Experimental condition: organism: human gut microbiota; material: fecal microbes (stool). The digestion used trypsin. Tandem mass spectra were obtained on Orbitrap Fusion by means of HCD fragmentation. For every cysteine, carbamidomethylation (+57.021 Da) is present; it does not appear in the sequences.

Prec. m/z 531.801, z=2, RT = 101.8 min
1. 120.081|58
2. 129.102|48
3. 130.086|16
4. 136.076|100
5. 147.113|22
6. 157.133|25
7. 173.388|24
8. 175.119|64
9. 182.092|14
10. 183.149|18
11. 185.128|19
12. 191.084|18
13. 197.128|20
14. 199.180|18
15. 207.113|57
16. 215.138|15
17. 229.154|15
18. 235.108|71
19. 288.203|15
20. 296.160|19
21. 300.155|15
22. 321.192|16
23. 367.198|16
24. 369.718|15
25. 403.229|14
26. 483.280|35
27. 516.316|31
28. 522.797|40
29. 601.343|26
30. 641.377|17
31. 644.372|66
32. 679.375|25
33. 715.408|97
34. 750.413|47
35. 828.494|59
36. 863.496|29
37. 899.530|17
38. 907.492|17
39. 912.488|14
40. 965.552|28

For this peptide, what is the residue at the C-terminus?
The residue is arginine (R).

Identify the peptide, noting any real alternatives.
YALKPSDLR (prob. 0.99)

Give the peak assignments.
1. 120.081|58 [unassigned]
2. 129.102|48 [unassigned]
3. 130.086|16 [unassigned]
4. 136.076|100 [Y immonium]
5. 147.113|22 [unassigned]
6. 157.133|25 [AL-CO internal]
7. 173.388|24 [unassigned]
8. 175.119|64 [y1+]
9. 182.092|14 [unassigned]
10. 183.149|18 [unassigned]
11. 185.128|19 [AL internal]
12. 191.084|18 [unassigned]
13. 197.128|20 [unassigned]
14. 199.180|18 [unassigned]
15. 207.113|57 [a2+]
16. 215.138|15 [unassigned]
17. 229.154|15 [unassigned]
18. 235.108|71 [b2+]
19. 288.203|15 [y2+]
20. 296.160|19 [unassigned]
21. 300.155|15 [unassigned]
22. 321.192|16 [unassigned]
23. 367.198|16 [unassigned]
24. 369.718|15 [unassigned]
25. 403.229|14 [y3+]
26. 483.280|35 [unassigned]
27. 516.316|31 [unassigned]
28. 522.797|40 [prec-H2O++]
29. 601.343|26 [unassigned]
30. 641.377|17 [unassigned]
31. 644.372|66 [unassigned]
32. 679.375|25 [unassigned]
33. 715.408|97 [y6+]
34. 750.413|47 [unassigned]
35. 828.494|59 [y7+]
36. 863.496|29 [unassigned]
37. 899.530|17 [y8+]
38. 907.492|17 [unassigned]
39. 912.488|14 [unassigned]
40. 965.552|28 [unassigned]

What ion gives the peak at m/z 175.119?
At m/z 175.119: y1+, corresponding to the last residue (R), charge 1+.

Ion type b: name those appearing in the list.
b2.

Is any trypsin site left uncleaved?
None present.

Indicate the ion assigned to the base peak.
The ion observed at m/z 136.076 is Y immonium. It represents the immonium ion of tyrosine.